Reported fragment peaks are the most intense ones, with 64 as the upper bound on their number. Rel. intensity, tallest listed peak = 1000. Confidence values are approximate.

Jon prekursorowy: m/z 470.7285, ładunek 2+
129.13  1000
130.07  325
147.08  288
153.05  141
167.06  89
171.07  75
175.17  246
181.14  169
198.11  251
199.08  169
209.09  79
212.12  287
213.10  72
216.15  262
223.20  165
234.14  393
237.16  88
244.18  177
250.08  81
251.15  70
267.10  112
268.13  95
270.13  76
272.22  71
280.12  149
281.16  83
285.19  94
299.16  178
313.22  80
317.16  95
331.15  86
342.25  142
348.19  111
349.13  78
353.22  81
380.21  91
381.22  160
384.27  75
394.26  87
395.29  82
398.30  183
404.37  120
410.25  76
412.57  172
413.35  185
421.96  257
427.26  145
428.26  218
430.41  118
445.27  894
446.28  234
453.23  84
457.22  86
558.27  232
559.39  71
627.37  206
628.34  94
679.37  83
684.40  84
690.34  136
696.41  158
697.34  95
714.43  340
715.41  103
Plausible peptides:
* KSS[Phospho]LPNSK (confidence 0.90)
* KDLAGAAS[Phospho]K (confidence 0.05)
Elemental formula: C36H66N11O16P | Monoisotopic mass: 939.4427 Da | Mass error: -0.2 ppm | Intensity explained: 51% | Bonds covered: 6 of 7 | Measured neutral mass: 939.442 Da
Assignments, assuming the first: 129.13: y1-H2O; 147.08: y1; 198.11: b2-H2O; 216.15: b2; 223.20: y4^2; 234.14: y2; 285.19: b3-H3PO4; 331.15: y3-NH3; 348.19: y3; 421.96: precursor-H3PO4^2; 427.26: y4-H2O; 445.27: y4; 446.28: y4 13C; 558.27: y5; 559.39: y5 13C; 627.37: y6-H3PO4; 628.34: y6-H3PO4 13C; 696.41: b7-H3PO4; 697.34: b7-H3PO4 13C; 714.43: y7-H3PO4; 715.41: y7-H3PO4 13C

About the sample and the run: Sample organism: Mus musculus. Spectra from Orbitrap Fusion Lumos. MS2 resolution: low (0.5 m/z tolerance).